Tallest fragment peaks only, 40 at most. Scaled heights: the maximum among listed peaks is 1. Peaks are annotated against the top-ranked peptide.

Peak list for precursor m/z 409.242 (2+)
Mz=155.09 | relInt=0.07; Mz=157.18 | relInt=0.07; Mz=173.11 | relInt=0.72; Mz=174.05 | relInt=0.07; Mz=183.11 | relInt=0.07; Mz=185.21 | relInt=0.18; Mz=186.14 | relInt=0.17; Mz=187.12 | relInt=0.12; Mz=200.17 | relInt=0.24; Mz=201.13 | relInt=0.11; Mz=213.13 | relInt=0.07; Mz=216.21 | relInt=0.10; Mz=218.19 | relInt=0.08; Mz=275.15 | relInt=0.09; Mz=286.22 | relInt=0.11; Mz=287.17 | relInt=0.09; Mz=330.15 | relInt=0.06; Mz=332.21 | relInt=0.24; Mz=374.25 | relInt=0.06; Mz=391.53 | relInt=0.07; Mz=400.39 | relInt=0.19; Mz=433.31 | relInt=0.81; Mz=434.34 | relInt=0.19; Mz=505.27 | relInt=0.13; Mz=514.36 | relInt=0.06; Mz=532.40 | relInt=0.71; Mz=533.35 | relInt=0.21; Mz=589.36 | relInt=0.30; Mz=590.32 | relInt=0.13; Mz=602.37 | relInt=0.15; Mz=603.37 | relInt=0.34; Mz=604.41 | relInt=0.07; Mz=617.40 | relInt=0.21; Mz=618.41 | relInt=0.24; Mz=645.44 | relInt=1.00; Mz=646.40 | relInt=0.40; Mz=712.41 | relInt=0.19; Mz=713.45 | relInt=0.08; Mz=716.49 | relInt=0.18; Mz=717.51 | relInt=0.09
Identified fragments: y7 = 645.44 | y5 = 433.31 | b2 = 173.11 | y6 = 532.40 | y7 M+1 = 646.40 | y2-18 = 200.17 | y4 = 332.21 | y6 M+1 = 533.35 | y5 M+1 = 434.34 | precursor-18^2 = 400.39 | y8 = 716.49 | b3 = 286.22 | y8 M+1 = 717.51 | y3 = 275.15 | y2 = 218.19 | b2-18 = 155.09 | y6-18 = 514.36
Proposed sequence: TALVTGGAK - 0.99
Theoretical neutral mass: 816.4705 Da
Bond coverage: 7 of 8
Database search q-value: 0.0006
Measured neutral mass: 816.469 Da

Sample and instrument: The sample: organism: enrichment culture (Acetobacterium wieringae and Comamonas sp.); material: cells; medium: H2/bicarbonate minimal medium; treatment: no isoprene; time: 10 days. Proteolysis: trypsin. Precursors were fragmented using HCD; instrument: Orbitrap Fusion Lumos. Expect fragment mass errors of up to 0.5 m/z.